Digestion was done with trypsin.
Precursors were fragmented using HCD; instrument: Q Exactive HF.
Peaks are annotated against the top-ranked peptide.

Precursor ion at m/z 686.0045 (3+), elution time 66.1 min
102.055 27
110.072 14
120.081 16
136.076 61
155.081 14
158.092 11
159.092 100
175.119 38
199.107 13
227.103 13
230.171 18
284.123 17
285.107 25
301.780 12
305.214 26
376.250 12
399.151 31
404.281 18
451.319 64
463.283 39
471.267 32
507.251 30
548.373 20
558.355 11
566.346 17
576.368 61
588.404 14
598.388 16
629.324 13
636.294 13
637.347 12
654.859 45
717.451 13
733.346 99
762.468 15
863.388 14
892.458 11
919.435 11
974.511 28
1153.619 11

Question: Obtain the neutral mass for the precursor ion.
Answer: Neutral mass: 2054.992 Da; formula: (m/z − 1.00728) × 3.

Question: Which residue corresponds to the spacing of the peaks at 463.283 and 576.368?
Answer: The distance between the peaks is 113.085, which fits the residue mass of leucine or isoleucine (L/I), 113.084.

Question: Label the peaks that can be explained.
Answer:
175.12: y1
507.25: y5
636.29: y6
733.35: y7
376.25: b1
463.28: b2
576.37: b3
974.51: b7
158.09: y1-NH3
558.36: b3-H2O
548.37: a3
155.08: int. PG
199.11: int. PE-CO
227.10: int. PE
284.12: int. PGE
399.15: int. PGED
102.06: E immonium
136.08: Y immonium
159.09: W immonium
305.21: tag ion

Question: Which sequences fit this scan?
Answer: {"[TMTpro]-ASIPGEDYWPEGTSSR": "99%"}

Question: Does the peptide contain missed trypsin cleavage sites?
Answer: Missed cleavages: none.

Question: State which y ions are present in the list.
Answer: y1, y5, y6 and y7.

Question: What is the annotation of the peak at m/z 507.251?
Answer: m/z 507.251 corresponds to y5, i.e. the last 5 residues (GTSSR), charge 1+.

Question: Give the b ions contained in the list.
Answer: b1, b2, b3 and b7.